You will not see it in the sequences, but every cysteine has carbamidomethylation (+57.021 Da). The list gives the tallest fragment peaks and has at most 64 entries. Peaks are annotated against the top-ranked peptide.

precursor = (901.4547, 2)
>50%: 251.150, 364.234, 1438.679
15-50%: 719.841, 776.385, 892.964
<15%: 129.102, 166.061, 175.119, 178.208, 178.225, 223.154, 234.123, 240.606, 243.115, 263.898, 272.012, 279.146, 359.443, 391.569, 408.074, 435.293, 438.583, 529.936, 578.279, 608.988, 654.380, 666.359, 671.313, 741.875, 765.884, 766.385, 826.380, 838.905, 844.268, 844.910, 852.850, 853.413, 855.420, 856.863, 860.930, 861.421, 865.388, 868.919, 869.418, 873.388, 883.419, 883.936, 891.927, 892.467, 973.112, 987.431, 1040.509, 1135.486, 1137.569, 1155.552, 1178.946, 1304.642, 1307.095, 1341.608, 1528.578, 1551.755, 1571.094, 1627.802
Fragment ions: y1 at 175.119, a2 at 223.154, b2 at 251.150, b3 at 364.234, y9++ at 578.279, y5 at 666.359, y10++ at 671.313, y11++ at 719.841, y12++ at 776.385, y6 at 826.380, y13++ at 844.910, prec-H2O++ at 892.467, y8 at 1040.509, y9 at 1155.552, y10 at 1341.608, y11 at 1438.679, y12 at 1551.755, b13 at 1627.802
Sequences that fit:
1. IHIPWDTLCKYAER [very strong]
Mods: only the fixed ones
Formula: C82H124N22O22S
Cleavages seen: 9 of 13
Precursor neutral mass: 1800.895 Da

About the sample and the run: Fragmented by HCD. No biological sample was used; the peptides were synthesised.